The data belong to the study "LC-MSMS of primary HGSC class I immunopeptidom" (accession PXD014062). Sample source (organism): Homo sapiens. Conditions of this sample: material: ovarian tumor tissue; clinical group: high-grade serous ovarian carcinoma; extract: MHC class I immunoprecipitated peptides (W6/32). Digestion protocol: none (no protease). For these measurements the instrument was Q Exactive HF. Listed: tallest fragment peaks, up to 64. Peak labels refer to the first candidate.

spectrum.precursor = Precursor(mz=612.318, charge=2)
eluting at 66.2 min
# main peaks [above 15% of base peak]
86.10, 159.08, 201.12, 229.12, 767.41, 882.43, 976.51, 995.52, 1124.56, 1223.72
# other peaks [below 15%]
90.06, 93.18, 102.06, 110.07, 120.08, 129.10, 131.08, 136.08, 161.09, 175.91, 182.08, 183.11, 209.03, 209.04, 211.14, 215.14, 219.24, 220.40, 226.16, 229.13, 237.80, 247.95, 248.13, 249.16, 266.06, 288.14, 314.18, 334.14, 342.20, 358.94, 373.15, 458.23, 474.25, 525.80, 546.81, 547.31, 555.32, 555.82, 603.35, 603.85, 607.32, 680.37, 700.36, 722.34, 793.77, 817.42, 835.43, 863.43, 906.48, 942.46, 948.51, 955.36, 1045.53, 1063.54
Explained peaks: y1 at 90.06; y2 at 161.09; y3 at 248.13; y6 at 680.37; y7 at 767.41; y8 at 882.43; y9 at 995.52; y10 at 1124.56; b2 at 229.12; b3 at 342.20; b6 at 700.36; b7 at 863.43; b8 at 976.51; b9 at 1063.54; b9-H2O at 1045.53; a2 at 201.12; a7 at 835.43; a8 at 948.51; internal SA-CO at 131.08; internal SA at 159.08; immonium L/I at 86.10; immonium E at 102.06; immonium Y at 136.08
Putative peptide: VELDSRYLSAA
Posterior probability: 99%
Mods: none; Chemical formula: C53H86N14O19; Monoisotopic mass: 1222.6194 Da; Matched intensity: 71%; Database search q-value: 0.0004; Protein's organism: Homo sapiens; Precursor neutral mass: 1222.621 Da; Order not fixed by the main ion series: none